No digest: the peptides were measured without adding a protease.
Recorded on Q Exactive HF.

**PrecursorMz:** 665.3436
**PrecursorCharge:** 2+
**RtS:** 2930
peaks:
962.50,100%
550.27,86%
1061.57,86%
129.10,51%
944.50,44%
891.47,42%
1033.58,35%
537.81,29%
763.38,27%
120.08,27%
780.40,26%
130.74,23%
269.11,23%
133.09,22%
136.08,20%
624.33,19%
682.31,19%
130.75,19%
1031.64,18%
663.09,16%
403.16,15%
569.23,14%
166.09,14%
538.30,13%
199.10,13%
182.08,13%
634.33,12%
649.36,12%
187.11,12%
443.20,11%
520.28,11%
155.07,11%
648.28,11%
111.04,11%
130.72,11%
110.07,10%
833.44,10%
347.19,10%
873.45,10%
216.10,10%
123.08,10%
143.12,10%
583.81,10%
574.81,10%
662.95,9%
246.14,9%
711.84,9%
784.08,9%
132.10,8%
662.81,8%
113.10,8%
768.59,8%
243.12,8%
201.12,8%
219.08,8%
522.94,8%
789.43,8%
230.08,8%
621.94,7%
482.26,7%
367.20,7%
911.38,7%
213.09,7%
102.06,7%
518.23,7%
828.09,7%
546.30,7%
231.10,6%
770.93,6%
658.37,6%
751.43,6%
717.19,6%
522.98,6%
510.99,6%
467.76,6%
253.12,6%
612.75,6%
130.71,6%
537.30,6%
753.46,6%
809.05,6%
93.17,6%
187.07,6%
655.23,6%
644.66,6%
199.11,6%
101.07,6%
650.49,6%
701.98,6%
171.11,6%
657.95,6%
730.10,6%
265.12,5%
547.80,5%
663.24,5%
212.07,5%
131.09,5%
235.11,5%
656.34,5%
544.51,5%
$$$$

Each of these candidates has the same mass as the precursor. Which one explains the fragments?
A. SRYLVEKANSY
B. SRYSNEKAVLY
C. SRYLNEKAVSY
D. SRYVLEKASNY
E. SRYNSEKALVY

The answer is C, SRYLNEKAVSY. Matched b and y ions by option: 5 for A, 2 for B, 9 for C, 2 for D and 2 for E.

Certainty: high, 99%
Assignments: E immonium = 102.06, Y immonium = 136.08, y1 = 182.08, y2 = 269.11, b4 = 520.28, b10^2+ = 574.81, b5 = 634.33, prec-18^2+ = 656.34, b6 = 763.38, b7-18 = 873.45, b7 = 891.47, b8-18 = 944.50, b8 = 962.50, a9 = 1033.58, b9 = 1061.57